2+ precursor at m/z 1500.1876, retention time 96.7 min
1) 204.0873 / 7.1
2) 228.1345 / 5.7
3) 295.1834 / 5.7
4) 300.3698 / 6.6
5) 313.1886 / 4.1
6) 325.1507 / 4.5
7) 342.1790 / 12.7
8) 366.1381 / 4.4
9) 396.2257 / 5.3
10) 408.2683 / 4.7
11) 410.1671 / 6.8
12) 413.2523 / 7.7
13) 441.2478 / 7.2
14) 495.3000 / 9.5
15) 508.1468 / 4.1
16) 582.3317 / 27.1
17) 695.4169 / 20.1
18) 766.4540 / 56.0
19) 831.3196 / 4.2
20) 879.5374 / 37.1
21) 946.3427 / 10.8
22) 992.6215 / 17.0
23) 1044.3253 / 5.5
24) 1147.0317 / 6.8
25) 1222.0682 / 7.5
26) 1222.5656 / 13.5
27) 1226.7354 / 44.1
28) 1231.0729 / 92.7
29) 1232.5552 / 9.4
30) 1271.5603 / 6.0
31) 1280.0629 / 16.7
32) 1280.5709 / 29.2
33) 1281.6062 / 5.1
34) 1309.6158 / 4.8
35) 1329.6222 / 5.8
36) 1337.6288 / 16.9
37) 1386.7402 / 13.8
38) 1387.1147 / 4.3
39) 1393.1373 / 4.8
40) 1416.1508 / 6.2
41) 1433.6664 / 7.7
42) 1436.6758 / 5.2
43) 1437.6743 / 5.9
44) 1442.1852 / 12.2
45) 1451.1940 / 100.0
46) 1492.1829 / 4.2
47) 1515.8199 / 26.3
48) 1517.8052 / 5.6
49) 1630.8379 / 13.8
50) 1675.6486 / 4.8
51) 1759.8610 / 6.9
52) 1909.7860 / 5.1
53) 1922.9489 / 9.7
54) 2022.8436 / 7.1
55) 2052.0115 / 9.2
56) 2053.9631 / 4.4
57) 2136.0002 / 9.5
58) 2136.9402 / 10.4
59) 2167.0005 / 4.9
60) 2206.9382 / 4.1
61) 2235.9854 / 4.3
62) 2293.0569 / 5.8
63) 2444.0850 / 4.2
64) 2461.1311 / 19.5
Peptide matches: {"VQGGVPAGS[+79.9663]DEYEDEC[+57.0215]PHLIALSSLNR[+6.0201]": 0.99}
Formula: C117[13C]6H194N35O48PS
Theoretical neutral mass: 2998.3475 Da
Error: +4.4 ppm
Explained intensity: 74%
Protein's organism: Homo sapiens
Precursor neutral mass: 2998.361 Da
Ion assignments:
b2: 228.1345
y2: 295.1834
b4-NH3: 325.1507
b4: 342.1790
y3: 408.2683
a5: 413.2523
b5: 441.2478
y4: 495.3000
int PAGS[+79.9663]D: 508.1468
y5: 582.3317
y6: 695.4169
y7: 766.4540
y8: 879.5374
y9: 992.6215
y20-H3PO4++: 1147.0317
y11: 1226.7354
y22-H3PO4++: 1231.0729
b13-H3PO4: 1271.5603
y22++: 1280.0629
y22++ isotope: 1280.5709
y25-H3PO4++: 1337.6288
precursor-H3PO4++: 1451.1940
y13: 1515.8199
y14: 1630.8379
b16-H3PO4: 1675.6486
b18-H3PO4: 1909.7860
y16: 1922.9489
b19-H3PO4: 2022.8436
y18: 2167.0005
y20-H3PO4: 2293.0569
y21-H2O: 2444.0850
y22-H3PO4: 2461.1311

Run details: The sample originates from Homo sapiens. Recorded for this sample: strain: Jurkat (CD22BBz CAR clone) co-incubated with NALM6; material: cells; time: 15 min co-incubation; extract: phosphopeptides (TiO2 and Fe-NTA enrichment); fraction: high pH fraction 11. Digestion enzyme: trypsin. The instrument was Q Exactive HF-X, and the fragmentation method was HCD.